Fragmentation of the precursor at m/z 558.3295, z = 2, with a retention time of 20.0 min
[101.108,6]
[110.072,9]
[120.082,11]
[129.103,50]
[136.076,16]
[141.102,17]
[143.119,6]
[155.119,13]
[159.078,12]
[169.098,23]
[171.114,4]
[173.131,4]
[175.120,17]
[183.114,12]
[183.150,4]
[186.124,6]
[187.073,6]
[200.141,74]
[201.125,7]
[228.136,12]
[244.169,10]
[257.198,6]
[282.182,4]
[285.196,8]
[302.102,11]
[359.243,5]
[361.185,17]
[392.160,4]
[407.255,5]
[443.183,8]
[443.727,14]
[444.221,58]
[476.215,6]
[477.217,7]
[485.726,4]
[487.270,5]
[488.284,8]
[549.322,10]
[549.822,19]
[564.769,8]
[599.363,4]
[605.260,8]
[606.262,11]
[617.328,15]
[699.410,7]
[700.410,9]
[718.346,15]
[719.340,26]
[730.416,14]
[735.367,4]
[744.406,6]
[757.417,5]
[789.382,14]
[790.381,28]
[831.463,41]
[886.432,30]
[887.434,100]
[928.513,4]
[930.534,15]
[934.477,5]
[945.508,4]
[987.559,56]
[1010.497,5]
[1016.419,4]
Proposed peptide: KGVTLEELAR (prob. 99%)
Modified residues: none
Elemental formula: C48H86N14O16
Monoisotopic mass: 1114.6346 Da
Matched intensity: 27%
Bond coverage: 8 of 9
Measured neutral mass: 1114.644 Da
Peptide ends: one end was not made by the enzyme
Matched peaks: 175.120 y1, 359.243 y3, 488.284 y4, 617.328 y5, 730.416 y6, 831.463 y7, 930.534 y8, 987.559 y9, 186.124 b2, 285.196 b3, 757.417 b7, 169.098 b2-17, 101.108 a1, 257.198 a3, 549.322 parent-18^2, 549.822 parent-17^2

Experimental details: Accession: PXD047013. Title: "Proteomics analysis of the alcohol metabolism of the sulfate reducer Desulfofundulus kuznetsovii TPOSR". Organism: Desulfofundulus sp. TPOSR. Sample details: strain: TPOSR (DSM 110707); genome: GCF_011393055.1; material: cells; treatment: methanol (20 mM) as electron donor; time: mid-exponential phase. Enzyme: trypsin. The fragmentation method was HCD, and the measurements were made on Orbitrap Exploris 480.